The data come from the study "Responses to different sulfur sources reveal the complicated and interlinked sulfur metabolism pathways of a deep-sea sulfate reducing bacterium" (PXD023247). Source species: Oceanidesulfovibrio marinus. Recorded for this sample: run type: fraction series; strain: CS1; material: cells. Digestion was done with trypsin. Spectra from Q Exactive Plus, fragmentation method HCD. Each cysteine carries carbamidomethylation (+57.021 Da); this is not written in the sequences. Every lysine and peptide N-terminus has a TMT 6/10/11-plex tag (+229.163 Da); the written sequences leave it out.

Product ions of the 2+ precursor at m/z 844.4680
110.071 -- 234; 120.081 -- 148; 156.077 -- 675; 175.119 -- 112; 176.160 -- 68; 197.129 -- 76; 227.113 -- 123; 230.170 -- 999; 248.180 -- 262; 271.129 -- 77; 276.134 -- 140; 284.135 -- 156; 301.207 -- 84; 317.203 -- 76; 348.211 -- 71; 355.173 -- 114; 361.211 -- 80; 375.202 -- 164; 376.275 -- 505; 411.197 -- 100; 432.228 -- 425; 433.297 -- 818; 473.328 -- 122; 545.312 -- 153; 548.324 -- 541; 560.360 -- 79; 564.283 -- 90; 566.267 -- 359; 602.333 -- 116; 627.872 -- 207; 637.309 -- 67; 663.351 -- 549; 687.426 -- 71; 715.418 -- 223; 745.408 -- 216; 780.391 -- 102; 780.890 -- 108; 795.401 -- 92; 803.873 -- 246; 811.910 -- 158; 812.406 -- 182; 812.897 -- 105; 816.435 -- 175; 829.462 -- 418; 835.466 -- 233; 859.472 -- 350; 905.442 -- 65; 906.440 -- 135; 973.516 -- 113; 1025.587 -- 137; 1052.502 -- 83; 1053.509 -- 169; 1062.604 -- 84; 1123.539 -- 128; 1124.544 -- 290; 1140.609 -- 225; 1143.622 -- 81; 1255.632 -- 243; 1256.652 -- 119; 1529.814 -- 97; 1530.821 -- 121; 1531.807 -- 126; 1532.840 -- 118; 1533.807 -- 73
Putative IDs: {"SDLGLNPVN[Deamidated]DGK": "secure, 99%"}
PTMs: deamidation on N9 | Elemental formula: C67[13C]8H124N16[15N]2O25 | Mass error: +1.2 ppm | Matched intensity: 49% | Protein match: Ribosome-recycling factor (frr, A0A6P1ZM55) | Location: 84-95 | Species: Oceanidesulfovibrio marinus | Precursor neutral mass: 1686.921 Da
Assigned peaks: 376.275 y1; 433.297 y2; 548.324 y3; 663.351 y4; 859.472 y6; 973.516 y7; 1143.622 y9; 317.203 b1; 432.228 b2; 545.312 b3; 602.333 b4; 715.418 b5; 829.462 b6; 1025.587 b8; 1140.609 b9; 1255.632 b10; 687.426 a5; 835.466 parent-H2O(2+); 197.129 int. PV; 230.170 whole tag